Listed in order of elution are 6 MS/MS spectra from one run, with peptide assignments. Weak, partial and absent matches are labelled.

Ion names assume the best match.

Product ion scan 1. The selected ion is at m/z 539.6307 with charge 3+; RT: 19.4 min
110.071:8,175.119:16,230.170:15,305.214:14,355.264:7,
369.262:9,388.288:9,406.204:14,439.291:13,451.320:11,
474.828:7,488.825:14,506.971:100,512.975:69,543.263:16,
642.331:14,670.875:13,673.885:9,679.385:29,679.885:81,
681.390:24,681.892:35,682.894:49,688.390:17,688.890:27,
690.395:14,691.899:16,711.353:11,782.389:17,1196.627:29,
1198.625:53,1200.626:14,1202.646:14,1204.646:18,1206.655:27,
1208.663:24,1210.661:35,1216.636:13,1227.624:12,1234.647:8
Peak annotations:
mz,ion
175.119,y1 +R
406.204,y4 +SSG
543.263,y5 +H
642.331,y6 +V
369.262,b1 2+ +[TMTpro]-K[TMTpro]
711.353,y7-H3PO4
782.389,y8-H3PO4
439.291,b3-H3PO4 2+
488.825,b4-H3PO4 2+
506.971,parent-H3PO4 3+
110.071,imm H
305.214,cleaved tag
Ranking:
1. [TMTpro]-K[TMTpro]AS[Phospho]VHSSGR (confident)
Calculated mass: 1615.8693 Da
Protein match: FACT complex subunit SPT16 (SUPT16H, Q9Y5B9)
Residues whose order the peaks leave open: A2-S3, S6-G8

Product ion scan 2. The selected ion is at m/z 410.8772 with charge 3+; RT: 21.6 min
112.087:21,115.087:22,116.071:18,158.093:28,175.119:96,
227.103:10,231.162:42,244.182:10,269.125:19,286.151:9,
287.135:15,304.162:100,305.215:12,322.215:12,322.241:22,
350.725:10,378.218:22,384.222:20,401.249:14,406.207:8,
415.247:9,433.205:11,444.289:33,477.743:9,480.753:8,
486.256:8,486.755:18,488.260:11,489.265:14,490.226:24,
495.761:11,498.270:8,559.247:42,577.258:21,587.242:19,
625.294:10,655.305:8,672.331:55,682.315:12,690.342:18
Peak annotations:
mz,ion
175.119,y1 +R
304.162,y2 +E
433.205,y3 +E
490.226,y4 +G
231.162,b1 2+ +[TMTpro]-R
158.093,y1-NH3
286.151,y2-H2O
287.135,y2-NH3
559.247,y5-H3PO4
672.331,y6-H3PO4
322.215,b3-H3PO4 2+
350.725,b4-H3PO4 2+
415.247,b5-H3PO4 2+
378.218,parent-H3PO4 3+
112.087,imm R-NH3
305.215,cleaved tag
Ranking:
1. [TMTpro]-RLS[Phospho]GEER (confident)
Calculated mass: 1229.6090 Da
Protein match: M-phase phosphoprotein 8 (MPHOSPH8, Q99549)
Residues whose order the peaks leave open: L2-S3

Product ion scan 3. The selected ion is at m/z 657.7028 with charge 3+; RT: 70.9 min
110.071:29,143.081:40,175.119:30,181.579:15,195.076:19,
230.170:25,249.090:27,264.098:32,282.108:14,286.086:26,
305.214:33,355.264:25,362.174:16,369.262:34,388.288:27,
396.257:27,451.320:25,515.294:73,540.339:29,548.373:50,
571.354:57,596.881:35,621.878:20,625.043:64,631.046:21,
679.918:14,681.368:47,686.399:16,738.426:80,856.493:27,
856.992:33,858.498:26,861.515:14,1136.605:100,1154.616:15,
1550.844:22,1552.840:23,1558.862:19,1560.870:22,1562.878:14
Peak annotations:
mz,ion
175.119,y1 +R
515.294,y5
369.262,b1 2+ +[TMTpro]-K[TMTpro]
540.339,b5 2+
596.881,b6 2+ +L
681.368,y7-H3PO4
1136.605,y12-H3PO4
679.918,b8-H3PO4 2+
625.043,parent-H3PO4 3+
305.214,cleaved tag
Ranking:
1. [TMTpro]-K[TMTpro]PTGSLPS[Phospho]PSGVR (probable)
Calculated mass: 1970.0847 Da
Protein match: Echinoderm microtubule-associated protein-like 1 (EML1, O00423)
Residues whose order the peaks leave open: P2-S5, P7-S8, P9-V12

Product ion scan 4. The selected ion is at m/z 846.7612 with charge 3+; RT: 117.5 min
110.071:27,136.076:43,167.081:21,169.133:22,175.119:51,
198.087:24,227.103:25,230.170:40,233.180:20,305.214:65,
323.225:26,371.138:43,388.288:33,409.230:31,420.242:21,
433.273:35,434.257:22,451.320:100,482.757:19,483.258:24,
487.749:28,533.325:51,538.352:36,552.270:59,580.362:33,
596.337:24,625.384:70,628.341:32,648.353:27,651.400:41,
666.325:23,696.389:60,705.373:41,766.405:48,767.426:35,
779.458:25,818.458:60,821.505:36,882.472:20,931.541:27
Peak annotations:
mz,ion
451.320,y1 +K[TMTpro]
580.362,y2 +E
651.400,y3 +A
779.458,y4 +Q
433.273,b1 +[TMTpro]-Q
596.337,b2 +Y
766.405,b4-H3PO4
136.076,imm Y
305.214,cleaved tag
Ranking:
1. [TMTpro]-QYTS[Phospho]PEEIDAQLQAEK[TMTpro] (possible)
2. [TMTpro]-QYT[Phospho]SPEEIDAQLQAEK[TMTpro] (unlikely)
The site of the modification is ambiguous.
Protein match: 28 kDa heat- and acid-stable phosphoprotein (PDAP1, Q13442)

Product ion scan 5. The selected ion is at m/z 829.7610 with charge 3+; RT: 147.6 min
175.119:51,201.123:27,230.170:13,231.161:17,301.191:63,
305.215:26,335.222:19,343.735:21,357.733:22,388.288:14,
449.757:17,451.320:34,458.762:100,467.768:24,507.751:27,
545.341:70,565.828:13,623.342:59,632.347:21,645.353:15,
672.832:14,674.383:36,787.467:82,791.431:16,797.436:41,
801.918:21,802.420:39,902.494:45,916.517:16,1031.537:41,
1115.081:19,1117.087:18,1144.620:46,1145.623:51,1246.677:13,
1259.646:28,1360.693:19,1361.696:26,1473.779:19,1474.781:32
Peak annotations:
mz,ion
175.119,y1 +R
545.341,y5
674.383,y6 +E
787.467,y7 +I
902.494,y8 +D
1031.537,y9 +E
1144.620,y10 +L
1259.646,y11 +D
1360.693,y12 +T
1473.779,y13 +L
231.161,b1 2+ +[TMTpro]-R
507.751,b6 2+
301.191,b3-H3PO4 2+
357.733,b4-H3PO4 2+
916.517,b6-H3PO4
458.762,b6-H3PO4 2+
565.828,b8-H3PO4 2+
623.342,b9-H3PO4 2+
801.918,b12-H3PO4 2+
201.123,internal LS
305.215,cleaved tag
802.420,b12-H3PO4 2+ 13C
1145.623,y10 13C
1361.696,y12 13C
1474.781,y13 13C
Ranking:
1. [TMTpro]-RAS[Phospho]LSDLTDLEDIEGLTVR (confident)
Calculated mass: 2486.2590 Da
Protein match: E3 ubiquitin-protein ligase rififylin (RFFL, Q8WZ73)
Residues whose order the peaks leave open: A2-D6, G15-V18

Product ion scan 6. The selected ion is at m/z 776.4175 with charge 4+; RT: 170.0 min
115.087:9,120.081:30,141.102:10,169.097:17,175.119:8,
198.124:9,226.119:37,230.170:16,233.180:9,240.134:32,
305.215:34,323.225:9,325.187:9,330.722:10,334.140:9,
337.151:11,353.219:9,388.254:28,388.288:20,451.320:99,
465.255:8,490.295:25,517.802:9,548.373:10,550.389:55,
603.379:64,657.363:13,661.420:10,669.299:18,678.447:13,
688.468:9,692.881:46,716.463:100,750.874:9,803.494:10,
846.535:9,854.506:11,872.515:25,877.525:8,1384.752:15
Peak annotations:
mz,ion
451.320,y1 +K[TMTpro]
550.389,y2 +V
678.447,y3 +Q
388.254,y4 2+ +P
846.535,y5 +A
490.295,b2 +[TMTpro]-GQ
603.379,b3 +L
716.463,b4 +I
803.494,b5 +S
661.420,y3-NH3
872.515,b6-H3PO4
688.468,a4
141.102,internal AP-CO
169.097,internal AP
198.124,internal PQ-CO
226.119,internal PQ
240.134,internal APA
325.187,internal PQV
334.140,internal FGE
353.219,internal PAAL
120.081,imm F
305.215,cleaved tag
Ranking:
1. [TMTpro]-GQLISS[Phospho]PTFNAPAALFGEAAPQVK[TMTpro] (probable)
Calculated mass: 3101.6448 Da
Protein match: Coiled-coil domain-containing protein 120 (CCDC120, Q96HB5)
Residues whose order the peaks leave open: G1-Q2, S6-A19

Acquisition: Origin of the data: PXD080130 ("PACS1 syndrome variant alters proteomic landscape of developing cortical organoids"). Sample: Homo sapiens. Organoids were sonicated and digested with trypsin on S-Traps, then labelled in five TMTpro 16-plexes with a pooled reference channel. Peptides were split for high-pH reverse-phase fractionation (8 fractions) and Fe-NTA phosphopeptide enrichment (5 fractions), then analysed on an Orbitrap Fusion Lumos. Experimental condition: material: cortical organoids. The protease here was trypsin. Data were collected with HCD fragmentation on Orbitrap Fusion Lumos.